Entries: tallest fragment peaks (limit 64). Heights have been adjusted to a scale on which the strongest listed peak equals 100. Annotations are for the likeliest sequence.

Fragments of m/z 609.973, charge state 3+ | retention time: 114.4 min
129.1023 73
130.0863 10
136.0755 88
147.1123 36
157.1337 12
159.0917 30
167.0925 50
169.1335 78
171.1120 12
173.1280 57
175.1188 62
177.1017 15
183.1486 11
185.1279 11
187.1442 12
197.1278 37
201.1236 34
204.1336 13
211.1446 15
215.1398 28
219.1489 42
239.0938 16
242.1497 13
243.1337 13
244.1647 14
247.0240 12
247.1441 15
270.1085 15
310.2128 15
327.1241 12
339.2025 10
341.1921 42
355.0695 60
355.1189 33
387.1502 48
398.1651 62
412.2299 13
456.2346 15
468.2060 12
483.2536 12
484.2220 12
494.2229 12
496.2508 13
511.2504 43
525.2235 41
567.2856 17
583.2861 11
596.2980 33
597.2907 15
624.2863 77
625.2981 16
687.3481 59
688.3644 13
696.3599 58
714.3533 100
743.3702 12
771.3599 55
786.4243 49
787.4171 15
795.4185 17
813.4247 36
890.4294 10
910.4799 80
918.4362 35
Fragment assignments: 175.1188 y1 | 496.2508 y4 | 567.2856 y5 | 714.3533 y6 | 813.4247 y7 | 910.4799 y8 | 355.1189 b2 | 468.2060 b3 | 525.2235 b4 | 624.2863 b5 | 771.3599 b6 | 918.4362 b7 | 795.4185 y7-H2O | 167.0925 a1 | 327.1241 a2 | 596.2980 a5 | 743.3702 a6 | 890.4294 a7 | 136.0755 Y immonium
Top hit: (+57.02)-HC(+57.02)LGVFFPVFAYASR
Confidence in the match: 0.75
Alternative assignments: H(+57.02)C(+57.02)LGVFFPVFAYASR, 0.15
Precursor neutral mass: 1826.897 Da

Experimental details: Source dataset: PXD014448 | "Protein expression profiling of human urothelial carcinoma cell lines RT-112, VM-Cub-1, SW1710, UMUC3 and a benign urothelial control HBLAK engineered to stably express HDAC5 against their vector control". The sample was prepared from Homo sapiens. The sample: strain: UM-UC-3; material: cultured cells; genotype: HDAC5 overexpression (lentiviral); health: urothelial carcinoma; medium: DMEM GlutaMAX with 10% fetal calf serum. The protease used was trypsin. Which instrument and fragmentation? Q Exactive and HCD.